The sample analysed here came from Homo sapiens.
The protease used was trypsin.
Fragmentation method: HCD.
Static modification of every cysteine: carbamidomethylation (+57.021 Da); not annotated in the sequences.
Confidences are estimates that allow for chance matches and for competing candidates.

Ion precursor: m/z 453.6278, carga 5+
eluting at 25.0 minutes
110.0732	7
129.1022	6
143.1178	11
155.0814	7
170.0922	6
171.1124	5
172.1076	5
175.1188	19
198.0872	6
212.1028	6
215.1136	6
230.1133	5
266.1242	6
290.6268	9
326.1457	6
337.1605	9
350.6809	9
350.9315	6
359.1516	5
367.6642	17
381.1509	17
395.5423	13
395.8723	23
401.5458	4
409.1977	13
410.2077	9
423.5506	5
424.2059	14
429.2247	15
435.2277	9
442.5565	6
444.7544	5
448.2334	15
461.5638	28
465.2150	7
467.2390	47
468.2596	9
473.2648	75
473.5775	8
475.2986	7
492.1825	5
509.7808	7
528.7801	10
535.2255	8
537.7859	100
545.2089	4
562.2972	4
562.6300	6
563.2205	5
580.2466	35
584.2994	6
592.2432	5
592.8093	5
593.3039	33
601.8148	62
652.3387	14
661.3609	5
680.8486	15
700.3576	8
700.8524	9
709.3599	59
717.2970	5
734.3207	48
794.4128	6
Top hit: AQHQDPGLGGTQEGARGEATKR
Assignment confidence: 99%
Lower-ranked matches: none close
Mods: none
Formula: C91H150N34O34
Monoisotopic mass: 2263.1054 Da
Bonds covered: 15 of 21
From protein: DnaJ homolog subfamily B member 2 (DNAJB2, P25686)
Location: 289-310
Organism: Homo sapiens
Observed mass: 2263.103 Da
Order not fixed by the main ion series: A1-H3, A15-R16, G17-E18, A19-K21
Fragment matches: y1 = 175.12; y4 = 475.30; y6 = 661.36; y8++ = 444.75; y9++ = 473.26; y10++ = 537.79; y11++ = 601.81; y11+++ = 401.55; y12++ = 652.34; y12+++ = 435.23; y13++ = 680.85; y14++ = 709.36; y16++ = 794.41; y17+++ = 562.30; b3 = 337.16; b4 = 465.22; b5 = 580.25; b5++ = 290.63; b7 = 734.32; b7++ = 367.66; b8++ = 424.21; y10-H2O++ = 528.78; y11-H2O++ = 592.81; y11-NH3++ = 593.30; y14-H2O++ = 700.36; y14-NH3++ = 700.85; b5-NH3 = 563.22; b7-NH3 = 717.30; b7-NH3++ = 359.15; a2 = 172.11; internal-GL-CO = 143.12; internal-PG = 155.08; internal-GL = 171.11; internal-TQ-H2O = 212.10; internal-TQ = 230.11; internal-QH = 266.12; internal-HQD = 381.15; imm H = 110.07; y17+++ iso1 = 562.63